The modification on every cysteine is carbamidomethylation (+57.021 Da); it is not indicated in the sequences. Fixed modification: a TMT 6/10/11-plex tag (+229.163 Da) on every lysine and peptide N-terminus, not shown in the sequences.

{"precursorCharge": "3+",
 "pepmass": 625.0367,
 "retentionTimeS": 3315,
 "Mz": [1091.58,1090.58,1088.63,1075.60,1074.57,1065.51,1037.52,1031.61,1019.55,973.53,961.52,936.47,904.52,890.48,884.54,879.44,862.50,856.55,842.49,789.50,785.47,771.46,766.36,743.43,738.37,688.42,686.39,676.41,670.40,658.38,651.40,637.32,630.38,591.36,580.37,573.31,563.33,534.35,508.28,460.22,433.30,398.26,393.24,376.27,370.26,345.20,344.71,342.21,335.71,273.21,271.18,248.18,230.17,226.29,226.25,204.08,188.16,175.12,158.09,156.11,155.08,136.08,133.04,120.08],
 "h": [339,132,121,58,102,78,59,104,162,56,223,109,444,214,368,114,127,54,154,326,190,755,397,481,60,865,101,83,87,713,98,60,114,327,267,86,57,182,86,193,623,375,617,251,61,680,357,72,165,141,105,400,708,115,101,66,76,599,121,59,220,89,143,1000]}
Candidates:
#1 PAPYIIFGPPGTGK	confident, 99%
Modified residues: only the fixed ones
Precursor mass error: -1.7 ppm
Intensity explained: 54%
Bonds covered: 11 of 13
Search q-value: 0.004
Neutral mass: 1872.088 Da
Order taken from the database: P1-A2, P3-Y4
Assigned peaks: [(120.08, "Imm-F"), (136.08, "Imm-Y"), (155.08, "int GP"), (230.17, "tag ion"), (335.71, "y5-H2O(2+)"), (344.71, "y5(2+)"), (370.26, "a2"), (376.27, "y1"), (393.24, "y6(2+)"), (398.26, "b2"), (433.30, "y2"), (534.35, "y3"), (591.36, "y4"), (630.38, "a4"), (658.38, "b4"), (688.42, "y5"), (771.46, "b5"), (785.47, "y6"), (842.49, "y7"), (856.55, "a6"), (884.54, "b6"), (1031.61, "b7"), (1088.63, "b8")]

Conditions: This one is from Homo sapiens. The study examines how the kinase MST4 drives osteosarcoma cell proliferation. SaOS-2 osteosarcoma cells overexpressing MST4 were compared with empty-vector control cells (three dish replicates each) by TMT-labelled quantitative proteomics, with follow-up PRM validation and siRNA knockdown of candidate proteins. Recorded for this sample: strain: SaOS-2; material: osteosarcoma cells; tmt mix: MST4 overexpression and empty vector control, three replicates each. Digestion of the proteins employed trypsin. Tandem mass spectra were obtained on Orbitrap Fusion by means of HCD fragmentation.